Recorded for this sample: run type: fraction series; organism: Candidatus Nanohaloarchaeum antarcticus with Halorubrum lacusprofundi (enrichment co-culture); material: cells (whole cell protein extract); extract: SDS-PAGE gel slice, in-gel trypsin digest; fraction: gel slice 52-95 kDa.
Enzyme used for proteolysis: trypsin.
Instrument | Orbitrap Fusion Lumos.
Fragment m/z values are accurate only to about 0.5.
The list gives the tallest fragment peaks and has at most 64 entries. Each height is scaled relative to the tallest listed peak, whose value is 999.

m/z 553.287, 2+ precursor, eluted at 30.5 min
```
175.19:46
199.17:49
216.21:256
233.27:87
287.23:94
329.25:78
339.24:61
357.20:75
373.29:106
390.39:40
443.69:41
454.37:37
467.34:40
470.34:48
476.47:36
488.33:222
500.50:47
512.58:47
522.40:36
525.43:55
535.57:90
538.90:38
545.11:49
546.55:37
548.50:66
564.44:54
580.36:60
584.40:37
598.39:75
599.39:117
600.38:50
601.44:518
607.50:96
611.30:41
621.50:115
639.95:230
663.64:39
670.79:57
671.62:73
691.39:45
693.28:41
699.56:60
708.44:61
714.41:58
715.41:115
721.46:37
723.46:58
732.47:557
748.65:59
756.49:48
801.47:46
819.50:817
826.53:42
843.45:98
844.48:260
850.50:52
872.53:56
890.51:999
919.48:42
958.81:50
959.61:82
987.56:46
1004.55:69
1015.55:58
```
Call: TNASMLDVVR (confidence 99%)
Modifications: none
Intensity explained: 59%
Backbone bonds with an ion: 8 of 9
Neutral mass: 1104.559 Da
Residues whose order the peaks leave open: none
What each peak is: 890.51: y8 | 819.50: y7 | 732.47: y6 | 601.44: y5 | 216.21: b2 | 488.33: y4 | 715.41: b7-H2O or y6-NH3 | 373.29: y3 | 287.23: b3 | 357.20: b4-NH3 | 1004.55: y9 | 714.41: y6-H2O | 872.53: y8-H2O | 199.17: b2-NH3 | 470.34: y4-H2O | 175.19: y1 | 987.56: y9-NH3 | 801.47: y7-H2O | 584.40: y5-NH3